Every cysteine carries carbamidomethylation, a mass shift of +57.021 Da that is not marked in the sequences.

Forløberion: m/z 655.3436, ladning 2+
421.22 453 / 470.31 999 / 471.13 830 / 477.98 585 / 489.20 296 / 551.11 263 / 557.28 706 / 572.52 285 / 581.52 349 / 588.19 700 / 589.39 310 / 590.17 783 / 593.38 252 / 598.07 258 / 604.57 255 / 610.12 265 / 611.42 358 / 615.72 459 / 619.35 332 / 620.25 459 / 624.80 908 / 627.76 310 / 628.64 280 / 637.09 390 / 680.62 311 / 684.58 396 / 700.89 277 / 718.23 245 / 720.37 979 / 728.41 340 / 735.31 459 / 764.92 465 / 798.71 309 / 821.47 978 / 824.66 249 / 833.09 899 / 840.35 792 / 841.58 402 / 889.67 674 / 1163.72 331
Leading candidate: [Carbamyl]-SATWTYSPLLK [0.80]
Ion assignments:
- 470.31: y4
- 557.28: y5
- 720.37: y6
- 821.47: y7
- 489.20: b4
- 590.17: b5
- 840.35: b7
- 735.31: b6-H2O

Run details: Source organism: Homo sapiens. The protease used was trypsin. Instrument and fragmentation method: LTQ Orbitrap Elite, CID. Fragment m/z values are accurate only to about 0.5.